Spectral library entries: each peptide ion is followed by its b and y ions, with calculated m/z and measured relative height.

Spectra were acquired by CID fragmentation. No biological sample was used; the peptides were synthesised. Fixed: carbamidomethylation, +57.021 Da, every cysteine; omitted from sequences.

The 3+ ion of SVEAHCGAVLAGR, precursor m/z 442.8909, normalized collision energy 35
152.09,0.01 (y3²⁺); 175.12,0.01 (y1); 187.11,0.07 (b2); 208.63,0.03 (y4²⁺); 232.14,0.04 (y2)
258.17,0.03 (y5²⁺); 293.69,0.01 (y6²⁺); 303.18,0.14 (y3); 316.15,0.01 (b3); 322.20,0.01 (y7²⁺)
342.64,0.01 (b6²⁺); 371.15,0.01 (b7²⁺); 387.19,0.01 (b4); 402.21,0.01 (y8²⁺); 406.67,0.05 (b8²⁺)
416.26,0.18 (y4); 456.21,0.05 (b9²⁺); 470.74,0.02 (y9²⁺); 506.26,0.08 (y10²⁺); 512.75,0.07 (b10²⁺)
515.33,0.05 (y5); 524.25,0.01 (b5); 548.27,0.04 (b11²⁺); 570.78,1.00 (y11²⁺); 576.78,0.01 (b12²⁺)
586.37,0.01 (y6); 620.32,0.01 (y12²⁺); 643.39,0.01 (y7); 684.28,0.01 (b6); 741.30,0.01 (b7)
803.42,0.01 (y8); 812.34,0.05 (b8); 911.40,0.03 (b9); 1024.49,0.01 (b10)

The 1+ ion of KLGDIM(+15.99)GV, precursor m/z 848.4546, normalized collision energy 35
242.19,0.01 (b2); 299.21,0.06 (b3); 322.14,0.16 (y3); 414.23,0.88 (b4); 435.23,0.16 (y4)
527.32,1.00 (b5); 550.25,0.02 (y5); 607.28,0.16 (y6); 674.35,0.52 (b6); 720.36,0.69 (y7)
731.38,0.38 (b7)

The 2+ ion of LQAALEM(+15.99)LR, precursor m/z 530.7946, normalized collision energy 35
175.12,0.02 (y1); 242.15,0.34 (b2); 282.64,0.01 (y4²⁺); 288.20,0.03 (y2); 313.19,0.17 (b3)
339.19,0.02 (y5²⁺); 374.70,0.01 (y6²⁺); 384.22,0.09 (b4); 410.22,0.02 (y7²⁺); 435.24,0.08 (y3)
474.25,0.06 (y8²⁺); 497.31,0.09 (b5); 564.28,0.28 (y4); 626.35,0.03 (b6); 677.37,0.25 (y5)
748.40,0.31 (y6); 773.39,0.02 (b7); 819.44,1.00 (y7); 886.47,0.04 (b8); 947.50,0.01 (y8)